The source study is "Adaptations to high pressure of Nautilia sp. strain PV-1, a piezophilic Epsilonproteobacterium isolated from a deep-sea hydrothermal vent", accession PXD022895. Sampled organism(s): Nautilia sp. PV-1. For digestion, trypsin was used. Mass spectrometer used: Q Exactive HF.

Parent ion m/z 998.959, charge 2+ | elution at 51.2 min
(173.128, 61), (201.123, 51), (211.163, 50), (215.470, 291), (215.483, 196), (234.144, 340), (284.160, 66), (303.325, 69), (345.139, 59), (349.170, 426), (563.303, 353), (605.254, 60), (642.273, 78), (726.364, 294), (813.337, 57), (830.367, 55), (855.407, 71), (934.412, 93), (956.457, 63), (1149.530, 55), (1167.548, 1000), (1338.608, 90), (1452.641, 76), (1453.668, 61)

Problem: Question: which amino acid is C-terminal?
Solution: Lysine, written K.

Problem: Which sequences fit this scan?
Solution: VTTDQNGNPNTEYTIDSK, very high

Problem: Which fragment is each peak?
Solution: 234.144 (y(2) +SK), 349.170 (y(3) +D), 563.303 (y(5) +TI), 726.364 (y(6) +Y), 855.407 (y(7) +E), 956.457 (y(8) +T), 1167.548 (y(10) +PN), 1338.608 (y(12) +GN), 1452.641 (y(13) +N), 201.123 (b(2) +VT), 830.367 (b(8)), 1149.530 (y(10)-H2O), 284.160 (b(3)-H2O), 642.273 (b(6)-NH3), 813.337 (b(8)-NH3), 173.128 (a(2)), 345.139 (internal-TDQ), 605.254 (internal-PNTEY)

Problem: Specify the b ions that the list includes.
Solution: b2 and b8.

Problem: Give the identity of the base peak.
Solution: The peak at m/z 1167.548 belongs to y(10), i.e. the last 10 residues (PNTEYTIDSK), charge 1+.